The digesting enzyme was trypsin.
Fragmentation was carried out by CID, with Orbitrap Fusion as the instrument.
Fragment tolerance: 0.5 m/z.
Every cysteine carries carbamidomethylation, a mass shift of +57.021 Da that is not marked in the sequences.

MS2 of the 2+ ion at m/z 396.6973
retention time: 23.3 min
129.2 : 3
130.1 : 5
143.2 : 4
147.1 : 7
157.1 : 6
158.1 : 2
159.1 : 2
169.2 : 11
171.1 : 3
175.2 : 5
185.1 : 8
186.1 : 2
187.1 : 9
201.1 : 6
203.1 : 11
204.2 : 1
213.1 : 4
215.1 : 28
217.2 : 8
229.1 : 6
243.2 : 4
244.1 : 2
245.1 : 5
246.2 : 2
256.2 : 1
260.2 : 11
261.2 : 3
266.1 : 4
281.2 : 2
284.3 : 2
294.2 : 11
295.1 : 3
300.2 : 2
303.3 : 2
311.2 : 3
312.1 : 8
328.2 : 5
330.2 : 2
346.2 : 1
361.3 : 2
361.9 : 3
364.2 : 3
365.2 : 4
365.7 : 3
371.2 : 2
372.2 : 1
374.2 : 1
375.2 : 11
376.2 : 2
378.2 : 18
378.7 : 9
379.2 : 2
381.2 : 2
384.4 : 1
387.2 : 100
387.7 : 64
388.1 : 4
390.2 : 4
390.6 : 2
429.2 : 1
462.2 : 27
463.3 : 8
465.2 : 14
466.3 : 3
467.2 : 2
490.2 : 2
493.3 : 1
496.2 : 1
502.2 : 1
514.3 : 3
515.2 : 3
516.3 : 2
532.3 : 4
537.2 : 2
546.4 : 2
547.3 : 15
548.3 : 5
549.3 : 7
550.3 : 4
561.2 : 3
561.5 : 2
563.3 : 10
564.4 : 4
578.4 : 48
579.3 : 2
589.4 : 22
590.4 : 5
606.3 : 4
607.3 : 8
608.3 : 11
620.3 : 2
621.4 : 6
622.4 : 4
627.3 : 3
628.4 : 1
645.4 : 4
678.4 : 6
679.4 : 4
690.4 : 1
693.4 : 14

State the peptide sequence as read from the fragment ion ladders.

Precursor m/z 396.6973, charge 2+, neutral mass 791.380 Da.

The y-ion series, read from the C-terminus, with a start of 19.018 (water plus a proton):
y1 147.1: +128.1 = K/Q
y3 364.2: +217.1 = maybe C(+57.02) + G; order not shown
y4 465.2: +101.0 = T
y5 578.4: +113.2 = L/I
y6 693.4: +115.0 = D
End of the y ladder to MH+: 99.0 = V

b ions in order from the N-terminus, measured from a proton (1.007):
b2 215.1: +214.1 = maybe D + V, or L/I + T; order not shown
b3 328.2: +113.1 = L/I
b5 589.4: +261.2 = maybe C(+57.02) + T, or F + N, or M(+15.99) + N; order not shown
Last b ion to whole peptide (MH+, less water): 185.0 = maybe A + N, or G + K/Q; order not shown

Joining the ladders at b 589.4 and y 364.2: 160.2 = C(+57.02)
Joining the ladders at b 589.4 and y 147.1: 56.9 = G

Peptide matched to the spectrum: VDLTCGK, computed mass 791.385 Da. Note that the steps do not separate L from I or K from Q.

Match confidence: 0.99
Assigned peaks:
129.2 y1-18
130.1 y1-17
147.1 y1
187.1 a2 or y2-17
215.1 b2
328.2 b3
364.2 y3
387.2 p-18^2
465.2 y4
466.3 y4+i
578.4 y5
579.3 y5+i
589.4 b5
590.4 b5+i
693.4 y6